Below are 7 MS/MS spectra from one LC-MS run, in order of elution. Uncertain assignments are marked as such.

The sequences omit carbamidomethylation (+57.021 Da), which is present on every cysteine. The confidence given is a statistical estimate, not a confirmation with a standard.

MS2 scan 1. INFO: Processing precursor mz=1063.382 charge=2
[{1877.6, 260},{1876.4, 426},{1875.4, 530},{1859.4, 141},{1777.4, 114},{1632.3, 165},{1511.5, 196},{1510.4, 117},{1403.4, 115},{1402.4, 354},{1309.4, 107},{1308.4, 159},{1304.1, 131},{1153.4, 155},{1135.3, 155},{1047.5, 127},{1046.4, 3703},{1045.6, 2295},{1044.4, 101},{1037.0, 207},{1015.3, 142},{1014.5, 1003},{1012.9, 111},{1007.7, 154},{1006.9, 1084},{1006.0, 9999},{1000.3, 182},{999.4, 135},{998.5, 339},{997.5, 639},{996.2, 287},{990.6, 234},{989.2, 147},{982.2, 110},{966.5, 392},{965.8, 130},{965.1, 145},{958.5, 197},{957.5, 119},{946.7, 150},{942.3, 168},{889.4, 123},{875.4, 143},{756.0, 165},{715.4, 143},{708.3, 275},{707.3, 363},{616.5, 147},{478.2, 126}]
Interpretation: QNGSNDSDRY(ph)SDNDEDSK
Probability correct: 45%
Competing matches: QNGSNDSDRYS(ph)DNDEDSK (45%)
Precursor neutral mass: 2124.749 Da
Annotation (top candidate): 707.3: y6, 1402.4: b12-NH3, 1875.4: b16-NH3, 1403.4: b12-NH3 M+1, 1876.4: b16-NH3 M+1

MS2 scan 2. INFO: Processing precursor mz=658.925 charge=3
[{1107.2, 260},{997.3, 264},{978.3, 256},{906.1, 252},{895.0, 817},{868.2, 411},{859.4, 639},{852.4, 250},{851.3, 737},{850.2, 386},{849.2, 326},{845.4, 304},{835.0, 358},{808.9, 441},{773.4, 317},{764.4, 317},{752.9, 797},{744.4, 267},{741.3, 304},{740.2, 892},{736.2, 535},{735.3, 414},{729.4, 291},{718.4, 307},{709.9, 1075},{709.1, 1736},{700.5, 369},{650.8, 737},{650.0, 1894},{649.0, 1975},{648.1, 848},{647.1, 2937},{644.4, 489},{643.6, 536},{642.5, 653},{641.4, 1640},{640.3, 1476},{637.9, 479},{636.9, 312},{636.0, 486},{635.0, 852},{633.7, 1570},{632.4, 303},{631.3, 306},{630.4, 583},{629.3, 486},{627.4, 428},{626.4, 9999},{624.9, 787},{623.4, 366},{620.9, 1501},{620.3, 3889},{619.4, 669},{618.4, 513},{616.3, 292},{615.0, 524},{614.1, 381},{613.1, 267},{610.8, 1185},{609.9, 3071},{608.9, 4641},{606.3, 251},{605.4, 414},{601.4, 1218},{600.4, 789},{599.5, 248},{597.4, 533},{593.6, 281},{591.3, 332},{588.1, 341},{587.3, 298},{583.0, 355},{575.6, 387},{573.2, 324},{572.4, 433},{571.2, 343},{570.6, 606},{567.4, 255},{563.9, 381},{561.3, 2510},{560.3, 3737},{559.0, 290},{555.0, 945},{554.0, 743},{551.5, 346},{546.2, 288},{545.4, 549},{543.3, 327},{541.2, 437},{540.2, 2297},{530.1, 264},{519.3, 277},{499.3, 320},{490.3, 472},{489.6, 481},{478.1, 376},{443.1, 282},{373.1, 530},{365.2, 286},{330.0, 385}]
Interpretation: CQETESNEEQSIS(ph)PEK
Probability correct: 90%
Competing matches: CQETESNEEQS(ph)ISPEK (5%)
Modified residues: phosphorylation on S13
Backbone bonds with an ion: 7 of 15
Precursor neutral mass: 1973.753 Da
Annotation (top candidate): 373.1: y3, 540.2: y4, 740.2: y6, 868.2: y7, 997.3: y8, 620.9: y10++, 735.3: b6, 849.2: b7, 978.3: b8, 608.9: b10-H2O++, 709.1: b12-H2O++, 626.4: precursor-H3PO4+++, 541.2: y4 M+1, 741.3: y6 M+1

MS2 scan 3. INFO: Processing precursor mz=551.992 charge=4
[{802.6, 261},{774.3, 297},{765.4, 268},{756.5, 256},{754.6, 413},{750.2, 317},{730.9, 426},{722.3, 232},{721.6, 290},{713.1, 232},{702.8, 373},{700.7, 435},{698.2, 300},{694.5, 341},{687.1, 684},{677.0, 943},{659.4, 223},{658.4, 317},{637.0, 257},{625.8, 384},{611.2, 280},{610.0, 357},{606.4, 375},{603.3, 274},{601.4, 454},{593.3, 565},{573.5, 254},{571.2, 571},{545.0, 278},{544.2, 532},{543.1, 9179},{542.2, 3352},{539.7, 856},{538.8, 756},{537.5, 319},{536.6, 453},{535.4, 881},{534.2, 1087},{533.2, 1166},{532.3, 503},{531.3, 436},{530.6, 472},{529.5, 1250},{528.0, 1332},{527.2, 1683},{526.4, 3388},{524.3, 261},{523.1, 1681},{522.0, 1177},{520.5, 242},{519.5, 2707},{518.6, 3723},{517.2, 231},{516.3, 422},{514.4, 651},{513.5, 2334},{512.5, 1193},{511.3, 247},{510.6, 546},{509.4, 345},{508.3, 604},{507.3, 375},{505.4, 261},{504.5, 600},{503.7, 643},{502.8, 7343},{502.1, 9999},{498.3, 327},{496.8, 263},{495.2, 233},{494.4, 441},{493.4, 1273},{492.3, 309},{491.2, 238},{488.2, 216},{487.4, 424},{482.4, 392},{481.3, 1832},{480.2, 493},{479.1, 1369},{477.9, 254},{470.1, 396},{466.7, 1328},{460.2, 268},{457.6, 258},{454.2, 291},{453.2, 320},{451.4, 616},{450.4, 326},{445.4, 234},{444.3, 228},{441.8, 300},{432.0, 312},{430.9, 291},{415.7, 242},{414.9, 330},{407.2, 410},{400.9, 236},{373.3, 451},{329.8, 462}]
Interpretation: NHPGSDTS(ph)PEAEASSGGGGVALK
Probability correct: 65%
Competing matches: NHPGSDT(ph)SPEAEASSGGGGVALK (10%); NHPGS(ph)DTSPEAEASSGGGGVALK (5%); anything else (20%)
Precursor neutral mass: 2203.939 Da
Annotation (top candidate): 601.4: y7, 658.4: y8, 493.4: b5, 526.4: y6-H2O, 494.4: b5 M+1

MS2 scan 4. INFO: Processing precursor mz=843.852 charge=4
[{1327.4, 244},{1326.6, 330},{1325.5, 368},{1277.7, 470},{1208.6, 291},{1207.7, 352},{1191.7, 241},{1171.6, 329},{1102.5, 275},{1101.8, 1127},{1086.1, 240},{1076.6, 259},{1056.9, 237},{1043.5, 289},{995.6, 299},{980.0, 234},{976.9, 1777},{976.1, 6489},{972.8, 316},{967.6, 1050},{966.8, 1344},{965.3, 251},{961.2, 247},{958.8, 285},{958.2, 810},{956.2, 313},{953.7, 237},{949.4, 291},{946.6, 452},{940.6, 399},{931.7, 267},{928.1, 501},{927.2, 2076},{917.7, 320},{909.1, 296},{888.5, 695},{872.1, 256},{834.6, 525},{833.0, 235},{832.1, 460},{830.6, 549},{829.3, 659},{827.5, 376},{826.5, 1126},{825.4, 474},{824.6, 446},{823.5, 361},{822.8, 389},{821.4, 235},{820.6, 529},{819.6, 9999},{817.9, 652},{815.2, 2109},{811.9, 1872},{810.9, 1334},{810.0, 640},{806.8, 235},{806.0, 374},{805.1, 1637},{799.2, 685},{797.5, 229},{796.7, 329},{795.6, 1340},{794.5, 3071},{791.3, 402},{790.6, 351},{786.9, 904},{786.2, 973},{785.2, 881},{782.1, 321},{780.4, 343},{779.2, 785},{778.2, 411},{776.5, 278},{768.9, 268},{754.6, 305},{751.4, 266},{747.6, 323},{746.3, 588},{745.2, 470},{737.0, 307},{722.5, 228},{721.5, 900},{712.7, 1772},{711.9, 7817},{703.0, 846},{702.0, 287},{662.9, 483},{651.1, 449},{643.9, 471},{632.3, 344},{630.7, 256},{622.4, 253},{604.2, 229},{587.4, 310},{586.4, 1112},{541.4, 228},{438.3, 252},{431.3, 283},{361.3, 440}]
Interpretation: SSTEARPGTSTAGT(ph)PDGPEAPPGPDAS(ph)PDASFGK
Probability correct: 40%
Competing matches: SSTEARPGTS(ph)TAGTPDGPEAPPGPDAS(ph)PDASFGK (25%); SSTEARPGT(ph)STAGTPDGPEAPPGPDAS(ph)PDASFGK (15%); SSTEARPGTST(ph)AGTPDGPEAPPGPDAS(ph)PDASFGK (10%); anything else (10%)
Precursor neutral mass: 3371.379 Da
Annotation (top candidate): 438.3: y4, 721.5: y7, 888.5: y8, 1171.6: y11, 586.4: y11++, 711.9: y14++, 966.8: y29+++, 632.3: b6, 976.1: b20++, 1101.8: b23++, 643.9: b14-H3PO4++, 927.2: b20-H3PO4++, 1277.7: b27-H3PO4++, 819.6: precursor-H3PO4++++, 722.5: y7 M+1

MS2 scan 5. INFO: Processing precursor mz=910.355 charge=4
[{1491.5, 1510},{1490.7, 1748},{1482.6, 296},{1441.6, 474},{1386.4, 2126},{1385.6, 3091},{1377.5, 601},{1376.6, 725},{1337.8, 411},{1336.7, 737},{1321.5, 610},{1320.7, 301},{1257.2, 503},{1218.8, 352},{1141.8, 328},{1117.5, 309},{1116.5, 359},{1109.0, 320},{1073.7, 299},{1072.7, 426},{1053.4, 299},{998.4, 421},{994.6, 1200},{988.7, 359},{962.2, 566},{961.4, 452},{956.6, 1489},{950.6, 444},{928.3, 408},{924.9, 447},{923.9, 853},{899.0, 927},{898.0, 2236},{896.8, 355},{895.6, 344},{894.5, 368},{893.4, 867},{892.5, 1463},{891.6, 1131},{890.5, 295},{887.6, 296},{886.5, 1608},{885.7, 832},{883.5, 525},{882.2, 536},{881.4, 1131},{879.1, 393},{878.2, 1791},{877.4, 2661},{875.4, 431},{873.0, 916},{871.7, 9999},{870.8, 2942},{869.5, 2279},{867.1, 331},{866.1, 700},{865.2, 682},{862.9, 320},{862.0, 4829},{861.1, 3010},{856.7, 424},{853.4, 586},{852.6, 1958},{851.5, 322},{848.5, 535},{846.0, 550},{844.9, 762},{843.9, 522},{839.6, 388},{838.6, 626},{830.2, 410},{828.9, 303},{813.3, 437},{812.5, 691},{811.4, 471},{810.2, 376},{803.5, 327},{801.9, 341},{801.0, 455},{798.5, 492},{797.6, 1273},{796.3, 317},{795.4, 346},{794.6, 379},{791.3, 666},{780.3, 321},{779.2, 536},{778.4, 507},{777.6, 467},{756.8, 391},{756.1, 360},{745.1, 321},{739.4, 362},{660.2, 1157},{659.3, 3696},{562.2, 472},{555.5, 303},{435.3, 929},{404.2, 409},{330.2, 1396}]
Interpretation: SQSELDDQHDYDSVAS(ph)DEDT(ph)DQEPLPSAGATR
Probability correct: 40%
Competing matches: SQSELDDQHDYDS(ph)VASDEDT(ph)DQEPLPSAGATR (10%); SQSELDDQHDYDS(ph)VAS(ph)DEDTDQEPLPSAGATR (5%); S(ph)QSELDDQHDYDSVASDEDT(ph)DQEPLPSAGATR (5%); anything else (40%)
Precursor neutral mass: 3637.391 Da
Annotation (top candidate): 404.2: y4, 562.2: y6, 659.3: y7, 869.5: y9, 435.3: y9++, 998.4: y10, 891.6: y16++, 1385.6: b23++, 1336.7: b23-H3PO4++, 330.2: y7++ or y3-NH3, 885.7: precursor-H3PO4++++

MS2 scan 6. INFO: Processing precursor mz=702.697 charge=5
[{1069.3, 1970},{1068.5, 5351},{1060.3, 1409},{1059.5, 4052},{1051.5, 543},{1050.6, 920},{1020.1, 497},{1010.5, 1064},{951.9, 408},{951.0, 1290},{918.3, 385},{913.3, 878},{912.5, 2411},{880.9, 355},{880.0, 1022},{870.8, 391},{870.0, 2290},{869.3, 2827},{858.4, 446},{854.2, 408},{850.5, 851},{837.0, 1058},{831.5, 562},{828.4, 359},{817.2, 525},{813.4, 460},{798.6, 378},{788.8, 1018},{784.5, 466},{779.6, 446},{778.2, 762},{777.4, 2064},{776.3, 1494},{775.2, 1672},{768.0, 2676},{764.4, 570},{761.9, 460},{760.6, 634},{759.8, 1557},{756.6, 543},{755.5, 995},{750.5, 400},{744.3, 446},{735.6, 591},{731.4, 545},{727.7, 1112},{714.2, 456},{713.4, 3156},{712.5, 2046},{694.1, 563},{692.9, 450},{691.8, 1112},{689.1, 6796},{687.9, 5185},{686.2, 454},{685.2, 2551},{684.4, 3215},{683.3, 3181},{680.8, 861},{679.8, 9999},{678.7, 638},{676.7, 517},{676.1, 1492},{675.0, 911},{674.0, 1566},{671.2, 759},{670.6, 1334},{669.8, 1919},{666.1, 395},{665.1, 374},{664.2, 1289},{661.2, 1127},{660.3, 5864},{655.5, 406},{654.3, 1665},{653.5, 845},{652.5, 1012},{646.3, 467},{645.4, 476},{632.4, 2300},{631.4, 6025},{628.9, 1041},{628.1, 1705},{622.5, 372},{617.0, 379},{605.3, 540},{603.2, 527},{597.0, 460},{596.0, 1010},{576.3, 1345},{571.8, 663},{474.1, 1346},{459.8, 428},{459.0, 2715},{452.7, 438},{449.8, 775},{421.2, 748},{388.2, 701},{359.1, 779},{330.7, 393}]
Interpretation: MLPHAPGVQMQAIPEDAVHEDS(ph)GDEDGEDPDK
Probability correct: 98%
Modified residues: phosphorylation on S22
Backbone bonds with an ion: 10 of 31
Precursor neutral mass: 3508.449 Da
Annotation: 359.1: y3, 474.1: y4, 603.2: y5, 660.3: y6, 775.2: y7, 679.8: y12++, 1068.5: y19++, 596.0: b11++, 631.4: b12++, 687.9: b13++, 858.4: b16++, 951.0: b26+++, 1059.5: y19-H2O++ or y10-NH3, 683.3: precursor-H3PO4^5, 661.2: y6 M+1

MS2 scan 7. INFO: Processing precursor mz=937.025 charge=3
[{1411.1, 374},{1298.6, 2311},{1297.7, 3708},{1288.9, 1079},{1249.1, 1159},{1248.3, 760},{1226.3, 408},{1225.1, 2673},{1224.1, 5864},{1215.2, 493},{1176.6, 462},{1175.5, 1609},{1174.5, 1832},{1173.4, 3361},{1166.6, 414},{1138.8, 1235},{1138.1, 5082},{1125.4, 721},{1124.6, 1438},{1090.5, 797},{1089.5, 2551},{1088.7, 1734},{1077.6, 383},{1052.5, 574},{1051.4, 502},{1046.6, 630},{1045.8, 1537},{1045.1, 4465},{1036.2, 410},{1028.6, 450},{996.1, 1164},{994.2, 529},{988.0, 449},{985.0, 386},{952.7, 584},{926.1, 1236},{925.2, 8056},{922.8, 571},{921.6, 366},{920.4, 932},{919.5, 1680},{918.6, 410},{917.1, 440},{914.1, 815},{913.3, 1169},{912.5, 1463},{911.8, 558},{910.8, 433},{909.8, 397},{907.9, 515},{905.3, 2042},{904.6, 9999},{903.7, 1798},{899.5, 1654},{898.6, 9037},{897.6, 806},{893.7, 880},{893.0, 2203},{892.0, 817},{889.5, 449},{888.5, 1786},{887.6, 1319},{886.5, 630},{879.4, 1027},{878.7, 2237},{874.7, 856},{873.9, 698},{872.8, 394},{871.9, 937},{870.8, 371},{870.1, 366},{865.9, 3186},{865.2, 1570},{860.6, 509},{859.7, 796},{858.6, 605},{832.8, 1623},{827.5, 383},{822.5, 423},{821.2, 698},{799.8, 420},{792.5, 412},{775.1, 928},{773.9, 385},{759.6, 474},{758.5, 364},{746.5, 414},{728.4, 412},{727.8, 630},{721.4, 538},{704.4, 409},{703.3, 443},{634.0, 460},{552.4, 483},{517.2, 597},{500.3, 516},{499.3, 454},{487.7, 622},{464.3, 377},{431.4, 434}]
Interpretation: NTFTAWS(ph)EEDS(ph)DYEIDDRDVNK
Probability correct: 85%
Competing matches: NTFTAWS(ph)EEDSDY(ph)EIDDRDVNK (5%); NTFTAWSEEDS(ph)DY(ph)EIDDRDVNK (5%)
Modified residues: phosphorylation on S7 and phosphorylation on S11
Backbone bonds with an ion: 7 of 21
Precursor neutral mass: 2808.053 Da
Annotation (top candidate): 746.5: y6, 775.1: y12++, 1045.1: y16++, 1138.1: y17++, 1173.4: y18++, 1224.1: y19++, 1297.7: y20++, 464.3: b4, 721.4: b6, 728.4: y6-H2O, 912.5: y15-H3PO4++, 996.1: y16-H3PO4++, 1124.6: y18-H3PO4++, 703.3: b6-H2O, 919.5: b8-H3PO4, 832.8: y13++ or y20-H3PO4+++, 904.6: precursor-H3PO4+++, 920.4: b8-H3PO4 M+1

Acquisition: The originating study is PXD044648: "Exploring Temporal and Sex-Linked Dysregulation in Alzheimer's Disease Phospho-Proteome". The sample analysed here came from Mus musculus. For digestion, trypsin was used. The instrument in this experiment was LTQ Orbitrap Elite; ions were fragmented by CID. MS2 resolution: low (0.5 m/z tolerance).